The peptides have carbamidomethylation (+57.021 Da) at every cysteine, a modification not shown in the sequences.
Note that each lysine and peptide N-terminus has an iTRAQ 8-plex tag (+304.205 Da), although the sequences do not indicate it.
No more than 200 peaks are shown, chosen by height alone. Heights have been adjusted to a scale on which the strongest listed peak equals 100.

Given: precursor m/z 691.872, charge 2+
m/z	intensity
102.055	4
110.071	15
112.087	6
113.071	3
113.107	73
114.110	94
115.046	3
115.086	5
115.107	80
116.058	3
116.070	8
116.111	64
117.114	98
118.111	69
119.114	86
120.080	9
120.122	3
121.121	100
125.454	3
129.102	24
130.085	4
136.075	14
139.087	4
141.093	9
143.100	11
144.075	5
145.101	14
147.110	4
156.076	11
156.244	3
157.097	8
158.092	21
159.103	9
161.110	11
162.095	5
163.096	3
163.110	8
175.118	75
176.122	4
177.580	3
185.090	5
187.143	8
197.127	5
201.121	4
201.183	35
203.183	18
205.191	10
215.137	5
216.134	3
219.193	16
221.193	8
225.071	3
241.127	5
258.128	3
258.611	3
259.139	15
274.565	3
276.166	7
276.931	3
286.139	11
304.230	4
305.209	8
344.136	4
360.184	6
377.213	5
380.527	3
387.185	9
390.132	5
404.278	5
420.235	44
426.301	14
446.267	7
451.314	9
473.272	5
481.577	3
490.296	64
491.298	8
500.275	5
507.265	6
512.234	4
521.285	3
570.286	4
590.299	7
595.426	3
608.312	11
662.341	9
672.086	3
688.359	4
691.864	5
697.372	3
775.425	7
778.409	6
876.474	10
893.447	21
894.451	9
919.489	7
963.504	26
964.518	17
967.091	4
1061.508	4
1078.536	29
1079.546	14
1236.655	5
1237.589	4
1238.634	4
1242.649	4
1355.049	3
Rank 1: DSTLGDLTTR - 0.99
Matched intensity: 69%
Residues whose order the peaks leave open: none
Interpreted peaks: 175.118 [y1], 276.166 [y2], 377.213 [y3], 490.296 [y4], 662.341 [y6], 775.425 [y7], 876.474 [y8], 963.504 [y9], 420.235 [b1], 507.265 [b2], 608.312 [b3], 778.409 [b5], 893.447 [b6], 158.092 [y1-NH3], 259.139 [y2-NH3], 360.184 [y3-NH3], 473.272 [y4-NH3], 590.299 [b3-H2O], 691.864 [precursor^2], 187.143 [internal-TL-CO], 197.127 [internal-TL-H2O], 215.137 [internal-TL], 286.139 [internal-LGD], 387.185 [internal-TLGD], 112.087 [immonium R-NH3], 305.209 [cleaved tag], 113.107 [reporter], 114.110 [reporter], 115.107 [reporter], 116.111 [reporter], 117.114 [reporter], 118.111 [reporter], 119.114 [reporter], 120.122 [reporter], 121.121 [reporter], 176.122 [y1 isotope], 491.298 [y4 isotope], 894.451 [b6 isotope], 964.518 [y9 isotope]

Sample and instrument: The sample analysed here came from Phaeodactylum tricornutum. Recorded for this sample: material: cells; fraction: fraction 2. Mass spectrometer used: LTQ Orbitrap Velos.